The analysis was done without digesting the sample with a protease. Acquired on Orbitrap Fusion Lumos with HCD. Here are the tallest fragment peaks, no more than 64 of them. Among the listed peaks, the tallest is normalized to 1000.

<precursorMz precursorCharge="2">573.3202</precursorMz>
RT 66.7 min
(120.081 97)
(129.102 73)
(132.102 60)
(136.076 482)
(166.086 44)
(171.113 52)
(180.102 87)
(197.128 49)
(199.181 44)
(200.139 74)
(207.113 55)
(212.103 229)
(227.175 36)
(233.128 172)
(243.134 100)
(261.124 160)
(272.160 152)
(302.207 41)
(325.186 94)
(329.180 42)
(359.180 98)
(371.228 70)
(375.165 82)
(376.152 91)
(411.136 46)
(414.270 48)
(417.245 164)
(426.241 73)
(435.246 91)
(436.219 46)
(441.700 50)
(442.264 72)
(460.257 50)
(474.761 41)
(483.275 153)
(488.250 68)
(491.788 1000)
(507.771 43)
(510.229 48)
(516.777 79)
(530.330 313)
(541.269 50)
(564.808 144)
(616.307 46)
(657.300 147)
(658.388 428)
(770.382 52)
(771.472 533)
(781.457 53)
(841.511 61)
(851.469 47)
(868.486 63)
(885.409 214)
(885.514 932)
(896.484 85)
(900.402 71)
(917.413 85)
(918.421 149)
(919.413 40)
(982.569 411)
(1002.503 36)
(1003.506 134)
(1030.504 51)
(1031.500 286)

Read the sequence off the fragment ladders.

Precursor (2+) at m/z 573.3202: neutral mass 1144.626 Da.

y ladder from the C-terminus, baseline water + proton = 19.018:
y1 132.102: +113.084 = L/I
y3 417.245: +285.143 = a gap, perhaps E + R, or V + W
y4 530.330: +113.085 = L/I
y5 658.388: +128.058 = Q
y6 771.472: +113.084 = L/I
y7 885.514: +114.042 = N
y8 982.569: +97.055 = P
What is left from the last y ion to MH+: 163.06 = Y

b series, N-terminal residue first, counted from a proton (1.007):
b2 261.124: +260.117 = a gap, perhaps L/I + M(+15.99), or P + Y
b3 375.165: +114.041 = N
b4 488.250: +113.085 = L/I
b5 616.307: +128.057 = Q

Putting the steps together: YPNLQL[gap 285.143]L. This is not a full sequence. L = Leu or Ile.

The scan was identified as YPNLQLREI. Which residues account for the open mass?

285.143 Da is RE, whose residues add up to 285.144.
Its calculated mass is 1144.624 Da, and the precursor gives 1144.626.

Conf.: high, 99%
Assignments: y1 132.102; Imm-Y 136.076; int(PN) 212.103; a2 233.128; y2-H2O 243.134; b2 261.124; int(PNL) 325.186; b3 375.165; y3 417.245; a4 460.257; y8-NH3^2 483.275; b4 488.250; y8^2 491.788; b8^2 507.771; y4 530.330; parent-NH3^2 564.808; b5 616.307; y5 658.388; y6 771.472; y7-NH3 868.486; y7 885.514; y8 982.569